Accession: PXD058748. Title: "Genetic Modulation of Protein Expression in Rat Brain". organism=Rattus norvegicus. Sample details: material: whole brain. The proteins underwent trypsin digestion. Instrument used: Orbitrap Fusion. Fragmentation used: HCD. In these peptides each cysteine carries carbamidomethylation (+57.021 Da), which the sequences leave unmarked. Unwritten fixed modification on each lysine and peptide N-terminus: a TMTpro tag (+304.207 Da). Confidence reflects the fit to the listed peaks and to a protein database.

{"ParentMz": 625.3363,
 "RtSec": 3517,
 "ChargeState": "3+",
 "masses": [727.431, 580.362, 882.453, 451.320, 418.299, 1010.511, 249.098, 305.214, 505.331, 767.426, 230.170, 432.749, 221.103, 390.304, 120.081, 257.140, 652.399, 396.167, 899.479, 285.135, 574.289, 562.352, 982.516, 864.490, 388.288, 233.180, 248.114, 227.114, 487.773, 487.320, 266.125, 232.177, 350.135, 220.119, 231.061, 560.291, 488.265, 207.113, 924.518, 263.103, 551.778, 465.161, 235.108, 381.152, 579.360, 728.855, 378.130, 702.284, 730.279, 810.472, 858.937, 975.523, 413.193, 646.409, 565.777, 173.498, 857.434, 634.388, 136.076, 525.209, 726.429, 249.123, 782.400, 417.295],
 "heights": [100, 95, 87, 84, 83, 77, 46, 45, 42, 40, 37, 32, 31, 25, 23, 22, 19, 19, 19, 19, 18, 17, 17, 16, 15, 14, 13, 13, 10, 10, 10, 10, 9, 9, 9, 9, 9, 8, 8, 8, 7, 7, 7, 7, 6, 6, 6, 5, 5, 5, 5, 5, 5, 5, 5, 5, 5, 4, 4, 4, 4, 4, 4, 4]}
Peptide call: ISFDDQHFEK, 99%
PTMs: only the fixed ones | Molecular formula: C73[13C]14H130N16[15N]4O25 | Cleavages seen: 9 of 9 | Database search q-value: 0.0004 | Order taken from the database: none
Assigned peaks:
F immonium: 120.081
internal SF-CO: 207.113
internal DD: 231.061
internal SF: 235.108
internal HF-CO: 257.140
internal FD: 263.103
internal QH: 266.125
internal HF: 285.135
intact tag: 305.214
internal SFD: 350.135
internal FDD: 378.130
internal DQH: 381.152
a1: 390.304
internal QHF: 413.193
b1: 418.299
y4 2+: 432.749
y1: 451.320
internal SFDD: 465.161
b2-H2O: 487.320
y5-H2O 2+: 487.773
y5-NH3 2+: 488.265
b2: 505.331
y2-H2O: 562.352
b7-NH3 2+: 565.777
b7 2+: 574.289
y2: 580.362
b3-H2O: 634.388
b3: 652.399
y3: 727.431
y9 2+: 728.855
b4: 767.426
y4: 864.490
b5: 882.453
y5-NH3: 975.523
a6: 982.516
b6: 1010.511